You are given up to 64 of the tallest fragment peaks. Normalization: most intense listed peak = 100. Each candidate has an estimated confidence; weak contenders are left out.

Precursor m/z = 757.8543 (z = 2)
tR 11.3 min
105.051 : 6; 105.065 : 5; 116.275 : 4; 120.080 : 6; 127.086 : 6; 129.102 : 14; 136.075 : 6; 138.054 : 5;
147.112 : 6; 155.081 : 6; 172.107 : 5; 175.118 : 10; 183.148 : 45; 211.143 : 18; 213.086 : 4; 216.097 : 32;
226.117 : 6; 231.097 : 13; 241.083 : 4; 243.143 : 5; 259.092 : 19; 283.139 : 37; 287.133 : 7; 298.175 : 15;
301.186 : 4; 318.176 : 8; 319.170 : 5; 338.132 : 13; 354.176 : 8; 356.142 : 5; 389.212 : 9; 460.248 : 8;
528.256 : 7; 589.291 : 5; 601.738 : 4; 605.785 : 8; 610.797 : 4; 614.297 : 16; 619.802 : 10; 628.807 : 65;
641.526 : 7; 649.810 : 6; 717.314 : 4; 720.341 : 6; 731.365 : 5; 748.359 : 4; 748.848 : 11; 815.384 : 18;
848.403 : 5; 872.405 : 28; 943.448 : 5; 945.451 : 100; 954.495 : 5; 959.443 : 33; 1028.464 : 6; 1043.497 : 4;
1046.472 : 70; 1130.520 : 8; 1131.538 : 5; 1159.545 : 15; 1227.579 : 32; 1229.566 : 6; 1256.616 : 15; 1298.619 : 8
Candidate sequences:
#1 EEPLSSGPEEAAGNK, near certain
PTMs: none
Formula: C62H99N17O27
Calculated mass: 1513.6896 Da
Share of listed intensity explained: 54%
Bond coverage: 11 of 14
Taxon: Canis lupus
Observed mass: 1513.694 Da
Interpreted peaks:
1046.472	y11
628.807	y13++
183.148	internal-PL-CO
959.443	y10
872.405	y9
259.092	b2
815.384	y8
211.143	internal-PL
1256.616	y13
298.175	internal-PLS
1159.545	y12
129.102	y1-H2O
338.132	b3-H2O
231.097	a2
748.848	parent-H2O++
619.802	y13-H2O++
389.212	y4
460.248	y5
318.176	y3
127.086	internal-GP-CO
1028.464	y11-H2O
155.081	internal-GP
147.112	y1
243.143	y2-H2O
589.291	y6
356.142	b3
241.083	b2-H2O

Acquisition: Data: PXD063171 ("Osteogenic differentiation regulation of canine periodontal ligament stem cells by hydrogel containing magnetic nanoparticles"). Sampled organism(s): Canis lupus lupus. Recorded for this sample: material: periodontal ligament stem cells. Proteolytic enzyme: trypsin. Spectra from Q Exactive.